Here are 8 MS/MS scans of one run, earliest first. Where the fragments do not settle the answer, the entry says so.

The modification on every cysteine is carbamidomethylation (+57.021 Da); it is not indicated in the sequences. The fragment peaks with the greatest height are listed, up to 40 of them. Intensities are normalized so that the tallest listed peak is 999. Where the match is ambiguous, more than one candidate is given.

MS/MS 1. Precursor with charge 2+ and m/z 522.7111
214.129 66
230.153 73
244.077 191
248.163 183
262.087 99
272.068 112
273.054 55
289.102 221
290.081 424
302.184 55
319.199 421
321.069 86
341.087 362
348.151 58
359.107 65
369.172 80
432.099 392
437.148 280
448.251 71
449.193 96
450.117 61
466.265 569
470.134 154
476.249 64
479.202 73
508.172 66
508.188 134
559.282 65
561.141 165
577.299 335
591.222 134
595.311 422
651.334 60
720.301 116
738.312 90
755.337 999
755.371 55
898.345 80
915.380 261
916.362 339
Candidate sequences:
- ECCEFATK (prob. 0.99)
Formula: C42H65N11O16S2 | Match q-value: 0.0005
Explained peaks:
248.163 → y2 +TK
319.199 → y3 +A
466.265 → y4 +F
595.311 → y5 +E
755.337 → y6 +C
915.380 → y7 +C
290.081 → b2 +EC
450.117 → b3 +C
230.153 → y2-H2O
448.251 → y4-H2O
577.299 → y5-H2O
738.312 → y6-NH3
369.172 → y6-H2O 2+
898.345 → y7-NH3
272.068 → b2-H2O
432.099 → b3-H2O
561.141 → b4-H2O
262.087 → a2
321.069 → int CC
437.148 → int CEF
508.188 → int CEFA

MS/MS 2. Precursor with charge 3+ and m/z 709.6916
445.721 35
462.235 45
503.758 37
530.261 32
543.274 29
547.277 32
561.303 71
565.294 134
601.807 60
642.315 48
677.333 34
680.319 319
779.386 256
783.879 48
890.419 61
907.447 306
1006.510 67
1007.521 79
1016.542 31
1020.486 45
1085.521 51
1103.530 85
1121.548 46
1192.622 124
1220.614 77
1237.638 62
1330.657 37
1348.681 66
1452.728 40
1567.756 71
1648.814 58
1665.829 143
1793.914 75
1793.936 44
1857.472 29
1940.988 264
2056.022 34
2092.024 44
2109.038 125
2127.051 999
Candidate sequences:
- ADFKVDQDTTVQVDMMKR (prob. 0.90)
Formula: C89H147N25O31S2 | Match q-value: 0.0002
Explained peaks:
565.294 → y4
680.319 → y5 +D
779.386 → y6 +V
907.447 → y7 +Q
1006.510 → y8 +V
503.758 → y8 2+
783.879 → y13 2+
1793.914 → y15 +KV
1940.988 → y16 +F
2056.022 → y17 +D
462.235 → b4
561.303 → b5 +V
890.419 → y7-NH3
445.721 → y7-NH3 2+
1007.521 → y8 isotope

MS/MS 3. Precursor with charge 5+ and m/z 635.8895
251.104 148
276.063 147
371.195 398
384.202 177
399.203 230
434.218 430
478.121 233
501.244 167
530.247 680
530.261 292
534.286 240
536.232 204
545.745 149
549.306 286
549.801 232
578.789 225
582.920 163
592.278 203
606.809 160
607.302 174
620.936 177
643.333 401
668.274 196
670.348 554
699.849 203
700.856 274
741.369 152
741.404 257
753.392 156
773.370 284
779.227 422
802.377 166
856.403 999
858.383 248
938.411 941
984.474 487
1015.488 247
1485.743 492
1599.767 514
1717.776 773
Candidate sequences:
- LEVFHSGSWGTVCDDSWDIKDAHVVCR (prob. 0.90)
Formula: C138H203N39O44S2 | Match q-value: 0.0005
Explained peaks:
434.218 → y3 +VCR
670.348 → y5 +HV
741.369 → y6 +A
371.195 → y6 2+
856.403 → y7 +D
549.306 → y9 2+ +IK
606.809 → y10 2+ +D
699.849 → y11 2+ +W
1485.743 → y12 +S
858.383 → y14 2+ +DD
938.411 → y15 2+ +C
592.278 → b11-H2O 2+
384.202 → int VFH
478.121 → int CDDS

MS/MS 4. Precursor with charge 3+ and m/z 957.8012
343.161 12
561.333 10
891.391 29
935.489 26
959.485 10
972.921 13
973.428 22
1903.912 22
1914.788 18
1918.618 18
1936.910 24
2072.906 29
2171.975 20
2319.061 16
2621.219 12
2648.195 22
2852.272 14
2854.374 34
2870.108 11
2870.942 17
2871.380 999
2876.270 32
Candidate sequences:
- HLTDLNWENLKGGDDLDPNYVLSSR (prob. 0.60)
- something else (prob. 0.40)
Explained peaks:
561.333 → y5
935.489 → y8 +PNY
2621.219 → y23
1936.910 → b17
2871.380 → p

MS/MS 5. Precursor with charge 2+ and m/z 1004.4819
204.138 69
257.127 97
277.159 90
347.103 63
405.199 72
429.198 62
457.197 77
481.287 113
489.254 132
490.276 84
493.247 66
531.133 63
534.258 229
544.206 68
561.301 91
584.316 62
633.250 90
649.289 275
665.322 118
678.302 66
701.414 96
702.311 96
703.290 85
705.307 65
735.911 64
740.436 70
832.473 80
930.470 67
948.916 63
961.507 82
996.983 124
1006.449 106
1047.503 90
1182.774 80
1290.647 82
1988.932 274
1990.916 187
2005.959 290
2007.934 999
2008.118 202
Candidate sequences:
- QYLEDALQCGEVIWQR (prob. 0.90)
Formula: C88H134N24O28S | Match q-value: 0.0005
Explained peaks:
489.254 → y3 +WQR
701.414 → y5 +VI
1047.503 → y8 +CGE
534.258 → b4
649.289 → b5 +D
702.311 → b6-H2O
703.290 → b6-NH3

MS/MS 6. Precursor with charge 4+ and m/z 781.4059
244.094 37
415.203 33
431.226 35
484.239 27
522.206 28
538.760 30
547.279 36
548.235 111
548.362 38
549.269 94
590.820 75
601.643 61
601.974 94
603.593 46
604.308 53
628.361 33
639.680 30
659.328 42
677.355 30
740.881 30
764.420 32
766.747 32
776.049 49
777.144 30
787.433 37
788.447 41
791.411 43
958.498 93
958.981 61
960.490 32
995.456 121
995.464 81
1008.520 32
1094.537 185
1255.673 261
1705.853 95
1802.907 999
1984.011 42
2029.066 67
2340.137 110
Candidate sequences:
- FCLKPGEYVIIPSTFDPHKESEFLLR (prob. 0.90)
Formula: C146H220N34O40S | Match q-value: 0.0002
Explained peaks:
548.362 → y4
764.420 → y6 +SE
1255.673 → y10
1705.853 → y14
1802.907 → y15 +P
601.643 → y15 3+
958.498 → y16 2+ +I
2029.066 → y17 +I
995.464 → b8
1094.537 → b9 +V
604.308 → b10 2+ +I
677.355 → y11-NH3 2+
538.760 → b9-H2O 2+
777.144 → p-NH3 4+
548.235 → int PSTFD
601.974 → y15 3+ isotope

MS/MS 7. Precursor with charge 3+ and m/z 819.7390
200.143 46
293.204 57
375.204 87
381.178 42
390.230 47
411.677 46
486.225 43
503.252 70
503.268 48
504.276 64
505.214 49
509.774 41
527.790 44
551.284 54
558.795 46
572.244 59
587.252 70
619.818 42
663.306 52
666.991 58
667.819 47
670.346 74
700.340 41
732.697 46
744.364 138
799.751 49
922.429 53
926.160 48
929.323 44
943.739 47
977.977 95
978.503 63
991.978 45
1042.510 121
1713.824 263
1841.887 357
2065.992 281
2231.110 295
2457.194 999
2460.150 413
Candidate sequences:
- NLFQIQNTLFHSTVEYFNNK (prob. 0.60)
- something else (prob. 0.40)
Explained peaks:
1713.824 → y14
1841.887 → y15 +Q
977.977 → y16 2+ +I
375.204 → b3 +NLF
503.268 → b4 +Q
670.346 → b11-NH3 2+
2065.992 → b17-NH3
200.143 → a2

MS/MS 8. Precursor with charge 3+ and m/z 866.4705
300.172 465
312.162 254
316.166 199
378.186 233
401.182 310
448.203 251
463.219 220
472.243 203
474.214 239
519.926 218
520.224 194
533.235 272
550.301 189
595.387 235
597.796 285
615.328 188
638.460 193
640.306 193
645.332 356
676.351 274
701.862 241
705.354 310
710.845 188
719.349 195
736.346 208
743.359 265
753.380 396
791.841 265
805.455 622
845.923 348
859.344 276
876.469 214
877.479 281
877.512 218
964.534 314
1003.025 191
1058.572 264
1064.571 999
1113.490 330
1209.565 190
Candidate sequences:
- FASTMVQTLNTILLTSAELFQLR (prob. 0.60)
- something else (prob. 0.40)
Explained peaks:
805.455 → y6
1064.571 → y9 +TSA
520.224 → b5-H2O

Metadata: The study characterises the host–parasite interface between Ligula intestinalis plerocercoids and their fish host, the common bream. Proteomes of tegumental washes from the parasite surface and of body cavity washes from infected and uninfected bream were compared, with each sample run in duplicate. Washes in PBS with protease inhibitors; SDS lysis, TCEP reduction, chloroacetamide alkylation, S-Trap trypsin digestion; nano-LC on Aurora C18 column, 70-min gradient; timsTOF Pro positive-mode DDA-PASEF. Conditions of this sample: extract: PBS wash with protease inhibitors. Protein cleavage by trypsin. The mass spectrometer used for acquisition was timsTOF Pro.